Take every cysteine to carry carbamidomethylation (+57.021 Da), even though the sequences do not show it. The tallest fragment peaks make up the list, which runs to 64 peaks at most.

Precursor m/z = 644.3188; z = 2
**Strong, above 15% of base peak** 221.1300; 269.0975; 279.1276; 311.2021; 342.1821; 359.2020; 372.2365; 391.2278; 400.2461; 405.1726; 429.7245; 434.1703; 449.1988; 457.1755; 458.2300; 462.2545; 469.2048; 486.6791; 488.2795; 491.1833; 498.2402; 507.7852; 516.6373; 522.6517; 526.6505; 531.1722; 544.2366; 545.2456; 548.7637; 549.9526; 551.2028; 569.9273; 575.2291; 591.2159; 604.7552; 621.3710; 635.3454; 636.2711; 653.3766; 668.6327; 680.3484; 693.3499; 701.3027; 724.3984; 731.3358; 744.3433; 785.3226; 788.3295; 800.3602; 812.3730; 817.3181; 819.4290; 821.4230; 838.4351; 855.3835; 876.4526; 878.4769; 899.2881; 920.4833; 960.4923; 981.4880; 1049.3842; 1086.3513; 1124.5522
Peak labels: y3+ = 391.2278 | y4+ = 488.2795 | y5+ = 635.3454 | y7+ = 819.4290 | y8+ = 876.4526 | b4+ = 469.2048 | b7+ = 800.3602 | y8-H2O++ = 429.7245 | a2+ = 221.1300 | internal YGPS = 405.1726
Putative IDs:
1. FTYGPSFPPFK, probability 99%
Modifications: none | Molecular formula: C66H86N12O15 | Precursor error: -8.2 ppm | Explained intensity: 23% | Backbone bonds with an ion: 5 of 10 | Observed mass: 1286.623 Da | Stretches of unproven order: F1-Y3, P5-S6, P9-K11

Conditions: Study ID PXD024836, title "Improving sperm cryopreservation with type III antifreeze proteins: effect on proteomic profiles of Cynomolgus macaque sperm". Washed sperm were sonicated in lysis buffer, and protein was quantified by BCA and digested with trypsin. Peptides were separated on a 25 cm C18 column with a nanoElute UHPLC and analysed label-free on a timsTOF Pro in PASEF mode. Sample conditions: organism: Macaca fascicularis; material: sperm. Cleaved with trypsin. The experiment used timsTOF Pro as its mass spectrometer.